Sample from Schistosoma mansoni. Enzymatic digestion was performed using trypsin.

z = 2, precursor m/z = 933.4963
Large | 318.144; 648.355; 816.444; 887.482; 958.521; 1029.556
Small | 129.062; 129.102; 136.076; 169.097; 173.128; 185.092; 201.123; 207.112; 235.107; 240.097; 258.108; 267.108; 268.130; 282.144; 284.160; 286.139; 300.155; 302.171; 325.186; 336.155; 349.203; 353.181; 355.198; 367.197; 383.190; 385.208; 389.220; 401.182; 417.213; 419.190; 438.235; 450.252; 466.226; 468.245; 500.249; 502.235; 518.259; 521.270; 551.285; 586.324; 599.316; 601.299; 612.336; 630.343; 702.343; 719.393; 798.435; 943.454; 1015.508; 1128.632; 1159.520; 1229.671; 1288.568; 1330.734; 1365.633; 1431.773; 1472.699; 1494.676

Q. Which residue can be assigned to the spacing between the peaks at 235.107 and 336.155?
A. The spacing comes out at 101.048. That corresponds to threonine (T), residue mass 101.048.

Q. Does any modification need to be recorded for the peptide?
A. No.

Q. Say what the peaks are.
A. y3 349.20, y4 450.25, y6 648.36, y7 719.39, y8 816.44, y9 887.48, y10 958.52, y11 1029.56, y12 1128.63, y13 1229.67, y15 1431.77, b2 235.11, b3 336.16, y1-H2O 129.10, y6-H2O 630.34, y8-H2O 798.44, b3-H2O 318.14, b4-H2O 417.21, b5-H2O 518.26, a2 207.11, internal-AP 169.10, internal-TV-CO 173.13, internal-TV 201.12, internal-PTT-H2O 282.14, internal-TVT-H2O 284.16, internal-PTT 300.16, internal-TVT 302.17, internal-PAPT 367.20, internal-PAPTT 468.25, immonium Y 136.08

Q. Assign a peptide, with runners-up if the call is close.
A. YATVTTTVAAAPAPTTTTK 99%

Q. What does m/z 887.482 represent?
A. That's y9 at m/z 887.482, in other words the last 9 residues (APAPTTTTK), charge 1+.

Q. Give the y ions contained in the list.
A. y3, y4, y6, y7, y8, y9, y10, y11, y12, y13 and y15.

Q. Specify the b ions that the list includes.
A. b2 and b3.